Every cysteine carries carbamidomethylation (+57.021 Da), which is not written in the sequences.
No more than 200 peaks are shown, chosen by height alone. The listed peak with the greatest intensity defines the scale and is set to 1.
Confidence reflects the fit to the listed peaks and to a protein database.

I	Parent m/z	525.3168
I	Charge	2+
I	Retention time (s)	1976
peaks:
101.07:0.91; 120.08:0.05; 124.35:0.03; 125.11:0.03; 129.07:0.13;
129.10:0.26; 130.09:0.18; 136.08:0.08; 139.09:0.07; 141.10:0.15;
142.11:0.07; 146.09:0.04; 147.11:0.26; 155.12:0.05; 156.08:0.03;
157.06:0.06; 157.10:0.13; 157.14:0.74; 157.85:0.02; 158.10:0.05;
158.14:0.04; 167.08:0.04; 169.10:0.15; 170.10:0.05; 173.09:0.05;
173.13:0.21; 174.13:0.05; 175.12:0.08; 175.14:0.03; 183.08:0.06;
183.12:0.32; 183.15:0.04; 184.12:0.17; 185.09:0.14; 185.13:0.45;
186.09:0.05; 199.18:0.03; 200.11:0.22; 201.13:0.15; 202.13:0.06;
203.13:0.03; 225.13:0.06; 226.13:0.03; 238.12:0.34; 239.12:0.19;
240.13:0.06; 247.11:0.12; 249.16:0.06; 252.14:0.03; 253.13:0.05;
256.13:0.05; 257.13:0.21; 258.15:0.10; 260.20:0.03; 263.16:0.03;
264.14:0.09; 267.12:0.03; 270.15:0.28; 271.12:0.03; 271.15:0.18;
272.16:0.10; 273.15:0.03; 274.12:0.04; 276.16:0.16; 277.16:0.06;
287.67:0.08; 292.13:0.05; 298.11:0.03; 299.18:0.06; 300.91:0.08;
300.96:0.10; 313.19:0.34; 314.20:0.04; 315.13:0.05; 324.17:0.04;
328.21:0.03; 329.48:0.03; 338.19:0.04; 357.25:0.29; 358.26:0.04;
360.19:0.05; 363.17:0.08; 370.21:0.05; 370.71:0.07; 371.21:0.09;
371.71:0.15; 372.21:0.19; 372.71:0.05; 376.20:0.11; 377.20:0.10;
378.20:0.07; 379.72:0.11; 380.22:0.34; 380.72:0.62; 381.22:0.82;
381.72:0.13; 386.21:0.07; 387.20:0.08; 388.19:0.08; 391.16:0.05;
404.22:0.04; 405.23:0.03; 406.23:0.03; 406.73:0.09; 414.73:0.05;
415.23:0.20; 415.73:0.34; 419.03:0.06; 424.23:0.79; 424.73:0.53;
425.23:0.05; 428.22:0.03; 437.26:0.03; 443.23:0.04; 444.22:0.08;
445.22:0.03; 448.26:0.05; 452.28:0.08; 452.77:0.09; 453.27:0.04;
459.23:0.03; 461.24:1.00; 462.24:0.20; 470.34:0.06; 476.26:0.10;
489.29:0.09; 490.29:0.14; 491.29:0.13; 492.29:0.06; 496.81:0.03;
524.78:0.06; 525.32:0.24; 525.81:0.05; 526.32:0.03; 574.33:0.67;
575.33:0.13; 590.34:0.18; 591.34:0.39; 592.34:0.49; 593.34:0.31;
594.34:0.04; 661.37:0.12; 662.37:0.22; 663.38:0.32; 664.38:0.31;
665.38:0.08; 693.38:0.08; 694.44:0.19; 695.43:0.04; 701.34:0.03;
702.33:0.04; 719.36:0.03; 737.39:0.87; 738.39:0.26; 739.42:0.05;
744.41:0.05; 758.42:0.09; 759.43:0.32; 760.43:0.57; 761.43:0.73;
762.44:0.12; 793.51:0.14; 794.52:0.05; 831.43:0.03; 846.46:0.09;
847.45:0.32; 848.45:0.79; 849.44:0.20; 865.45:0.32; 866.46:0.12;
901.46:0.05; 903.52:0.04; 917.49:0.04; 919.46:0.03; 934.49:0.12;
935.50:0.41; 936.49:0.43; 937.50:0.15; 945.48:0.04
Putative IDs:
* GAQVSHLPLK	high, 90%
Calculated monoisotopic mass: 1048.6029 Da
Error: +15.3 ppm
Intensity explained: 12%
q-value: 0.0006
Organism: Brochothrix thermosphacta
Observed mass: 1048.619 Da
Peak identities: y1 (147.11) | y2 (260.20) | y3 (357.25) | y4 (470.34) | y6 (694.44) | y7 (793.51) | y9++ (496.81) | b2 (129.07) | b3 (257.13) | b5 (443.23) | b7 (693.38) | b9 (903.52) | y1-H2O (129.10) | y1-NH3 (130.09) | y8-H2O++ (452.28) | y8-NH3++ (452.77) | b4-H2O (338.19) | a2 (101.07) | a7 (665.38) | prec++ (525.32) | y3 iso1 (358.26)

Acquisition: Conditions of this sample: material: bacterial cells; medium: meat simulation medium; time: exponential growth phase. Digestion enzyme: trypsin. Tandem mass spectra were obtained on Q Exactive HF-X by means of HCD fragmentation.